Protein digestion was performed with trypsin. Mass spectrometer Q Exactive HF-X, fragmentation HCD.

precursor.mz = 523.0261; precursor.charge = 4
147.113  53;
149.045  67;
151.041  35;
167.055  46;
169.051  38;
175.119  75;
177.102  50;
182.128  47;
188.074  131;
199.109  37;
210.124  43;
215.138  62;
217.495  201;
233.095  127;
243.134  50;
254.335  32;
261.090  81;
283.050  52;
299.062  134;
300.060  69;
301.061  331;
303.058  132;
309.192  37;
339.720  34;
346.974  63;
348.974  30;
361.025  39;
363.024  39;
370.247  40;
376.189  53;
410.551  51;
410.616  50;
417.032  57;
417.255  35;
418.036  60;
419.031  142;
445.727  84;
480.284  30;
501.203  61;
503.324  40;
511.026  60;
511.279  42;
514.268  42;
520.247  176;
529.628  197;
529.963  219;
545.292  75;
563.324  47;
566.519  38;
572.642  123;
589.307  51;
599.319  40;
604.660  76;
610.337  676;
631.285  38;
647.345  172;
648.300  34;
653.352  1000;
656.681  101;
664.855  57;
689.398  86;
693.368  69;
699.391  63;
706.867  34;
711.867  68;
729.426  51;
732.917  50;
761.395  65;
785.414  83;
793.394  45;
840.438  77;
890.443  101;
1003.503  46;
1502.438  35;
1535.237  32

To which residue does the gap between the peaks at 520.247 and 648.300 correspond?
The match is glutamine (Q): gap 128.053, residue mass 128.059.

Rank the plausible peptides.
- MEIEGRTIRLELQGSNSR [very high, 99%]

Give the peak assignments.
175.119 is y1, 215.138 is internal TI, 233.095 is a2, 243.134 is internal EI, 261.090 is b2, 376.189 is y3, 445.727 is y8^2, 520.247 is y5, 529.628 is y14^3, 529.963 is y14^3+i, 572.642 is y15^3, 610.337 is y16^3, 631.285 is y6-17, 648.300 is y6, 653.352 is y17^3, 664.855 is b11^2, 761.395 is y7, 785.414 is b13^2, 890.443 is y8, 1003.503 is y9